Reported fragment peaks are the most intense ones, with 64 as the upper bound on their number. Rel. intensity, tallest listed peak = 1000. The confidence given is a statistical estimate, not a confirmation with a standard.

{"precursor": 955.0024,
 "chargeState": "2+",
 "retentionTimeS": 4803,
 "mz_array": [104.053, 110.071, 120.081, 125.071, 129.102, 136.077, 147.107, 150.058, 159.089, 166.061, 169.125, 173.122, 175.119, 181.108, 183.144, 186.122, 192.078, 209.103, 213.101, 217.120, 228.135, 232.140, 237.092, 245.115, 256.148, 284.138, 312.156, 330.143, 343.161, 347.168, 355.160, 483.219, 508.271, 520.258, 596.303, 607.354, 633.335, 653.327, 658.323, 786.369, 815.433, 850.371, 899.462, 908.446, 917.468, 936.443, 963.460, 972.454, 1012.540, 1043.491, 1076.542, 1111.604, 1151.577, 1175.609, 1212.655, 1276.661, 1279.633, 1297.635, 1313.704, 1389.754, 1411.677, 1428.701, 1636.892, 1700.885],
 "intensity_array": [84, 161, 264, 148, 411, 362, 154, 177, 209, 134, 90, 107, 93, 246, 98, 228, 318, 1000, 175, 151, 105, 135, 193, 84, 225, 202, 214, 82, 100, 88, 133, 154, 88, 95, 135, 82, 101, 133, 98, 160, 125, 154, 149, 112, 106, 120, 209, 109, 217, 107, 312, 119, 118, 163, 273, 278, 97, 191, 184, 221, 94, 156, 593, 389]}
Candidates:
1. AHPDVLTVLLQM[+15.9949]LDDGR, probability 90%
Chemical formula: C82H137N23O27S
Precursor mass error: +6.7 ppm
Labelled peaks: M immonium = 104.053, H immonium = 110.071, y1 = 175.119, a2 = 181.108, b2 = 209.103, y2 = 232.140, int(PDV) = 312.156, y3-NH3 = 330.143, y3 = 347.168, b6 = 633.335, y7 = 850.371, y8-CH4SO = 899.462, y8 = 963.460, y9-CH4SO = 1012.540, y9 = 1076.542, y10-CH4SO = 1111.604, y10 = 1175.609, y11-CH4SO = 1212.655, y11 = 1276.661, y12 = 1389.754, y15-CH4SO = 1636.892, y15 = 1700.885

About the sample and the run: Digestion was done with trypsin.